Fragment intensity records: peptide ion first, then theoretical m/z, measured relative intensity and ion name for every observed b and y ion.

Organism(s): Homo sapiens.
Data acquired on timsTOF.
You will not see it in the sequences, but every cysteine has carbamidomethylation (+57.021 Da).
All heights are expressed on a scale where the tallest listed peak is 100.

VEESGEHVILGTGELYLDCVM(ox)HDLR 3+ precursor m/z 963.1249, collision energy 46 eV
288.203 = 91 y2 / 403.230 = 53 y3
502.214 = 43 b5 / 540.289 = 30 y4
687.324 = 88 y5 / 719.346 = 58 b14++
768.316 = 59 b7 / 790.366 = 8 y12++
867.384 = 48 b8 / 913.962 = 56 b17++
954.453 = 63 y16++ / 971.476 = 47 b18++
980.468 = 55 b9 / 1010.995 = 100 y17++
1061.450 = 41 y8 / 1093.552 = 34 b10
1174.534 = 16 y9 / 1174.543 = 20 b21++
1300.586 = 69 b23++ / 1357.128 = 74 b24++

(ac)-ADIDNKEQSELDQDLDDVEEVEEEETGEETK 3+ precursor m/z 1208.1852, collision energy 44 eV
377.203 = 46 y3 / 457.193 = 25 b4
506.246 = 66 y4 / 563.267 = 59 y5
571.236 = 27 b5 / 590.746 = 36 y10++
664.315 = 29 y6 / 699.331 = 21 b6
764.842 = 37 b13++ / 769.323 = 62 y13++
793.357 = 60 y7 / 822.355 = 100 b14++
828.373 = 44 b7 / 922.400 = 19 y8
936.411 = 23 b16++ / 956.432 = 33 b8
990.426 = 50 y17++ / 993.924 = 21 b17++
1043.458 = 25 b18++ / 1043.464 = 51 b9
1051.443 = 24 y9 / 1107.980 = 39 b19++
1111.969 = 44 y19++ / 1169.482 = 36 y20++
1172.501 = 29 b20++ / 1172.507 = 24 b10
1180.485 = 24 y10 / 1285.591 = 16 b11
1286.557 = 13 b22++ / 1290.546 = 41 y22++
1528.676 = 12 b13 / 1537.639 = 38 y13

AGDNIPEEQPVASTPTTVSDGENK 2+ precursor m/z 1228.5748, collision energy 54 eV
471.220 = 67 b5 / 568.273 = 17 b6
649.279 = 21 y6 / 826.358 = 26 b8
950.443 = 25 y9 / 954.416 = 34 b9
1047.495 = 100 y10 / 1150.537 = 39 b11
1221.575 = 38 b12

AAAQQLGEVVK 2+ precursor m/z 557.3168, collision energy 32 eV
342.177 = 45 b4 / 470.236 = 36 b5
474.292 = 28 y4 / 531.314 = 29 y5
583.320 = 44 b6 / 644.398 = 100 y6
769.384 = 28 b8 / 772.456 = 38 y7
868.452 = 26 b9 / 900.515 = 23 y8
971.552 = 45 y9 / 1042.589 = 26 y10